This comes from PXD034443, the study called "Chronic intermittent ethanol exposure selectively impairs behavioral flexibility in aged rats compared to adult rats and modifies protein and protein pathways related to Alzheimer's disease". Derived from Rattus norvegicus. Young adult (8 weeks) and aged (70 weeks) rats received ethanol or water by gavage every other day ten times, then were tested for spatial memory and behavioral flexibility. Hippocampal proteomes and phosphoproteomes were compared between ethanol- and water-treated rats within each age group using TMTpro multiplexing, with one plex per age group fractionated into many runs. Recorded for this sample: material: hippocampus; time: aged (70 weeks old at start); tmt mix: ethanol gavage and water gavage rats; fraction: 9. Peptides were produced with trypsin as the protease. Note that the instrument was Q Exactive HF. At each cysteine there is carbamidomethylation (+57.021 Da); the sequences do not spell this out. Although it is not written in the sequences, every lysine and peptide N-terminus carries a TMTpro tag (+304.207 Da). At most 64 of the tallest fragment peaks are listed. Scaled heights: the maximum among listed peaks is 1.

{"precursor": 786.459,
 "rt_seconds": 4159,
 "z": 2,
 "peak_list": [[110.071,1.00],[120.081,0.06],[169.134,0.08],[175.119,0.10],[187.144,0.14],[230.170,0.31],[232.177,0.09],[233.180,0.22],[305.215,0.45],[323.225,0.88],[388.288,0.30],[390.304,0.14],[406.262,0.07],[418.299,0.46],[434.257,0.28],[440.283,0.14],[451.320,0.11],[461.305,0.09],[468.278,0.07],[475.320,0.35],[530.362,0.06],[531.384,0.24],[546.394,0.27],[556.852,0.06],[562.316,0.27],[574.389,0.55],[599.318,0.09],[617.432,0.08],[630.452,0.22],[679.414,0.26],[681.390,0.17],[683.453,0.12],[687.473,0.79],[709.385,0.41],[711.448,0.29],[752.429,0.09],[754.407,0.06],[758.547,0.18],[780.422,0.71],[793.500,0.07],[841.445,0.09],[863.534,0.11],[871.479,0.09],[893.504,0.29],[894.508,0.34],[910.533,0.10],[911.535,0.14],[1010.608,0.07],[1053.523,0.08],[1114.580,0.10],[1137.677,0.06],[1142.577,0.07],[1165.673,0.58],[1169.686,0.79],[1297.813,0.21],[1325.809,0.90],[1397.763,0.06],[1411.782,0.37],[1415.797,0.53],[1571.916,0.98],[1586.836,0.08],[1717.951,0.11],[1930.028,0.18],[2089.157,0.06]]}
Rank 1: EQFALKPM [0.98]
Formula: C60[13C]14H120N12[15N]4O18S
Calculated mass: 1570.9038 Da
Backbone bonds with an ion: 6 of 7
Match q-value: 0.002
Peptide ends: one end was not made by the enzyme
Identified fragments: y3 at 679.414 | y5 at 863.534 | y6 at 1010.608 | b1 at 434.257 | b2 at 562.316 | b3 at 709.385 | b4 at 780.422 | b5 at 893.504 | b6 at 1325.809 | a1 at 406.262 | a3 at 681.390 | a4 at 752.429 | a6 at 1297.813 | p at 1571.916 | ALK internal at 617.432 | imm(F) at 120.081 | intact tag at 305.215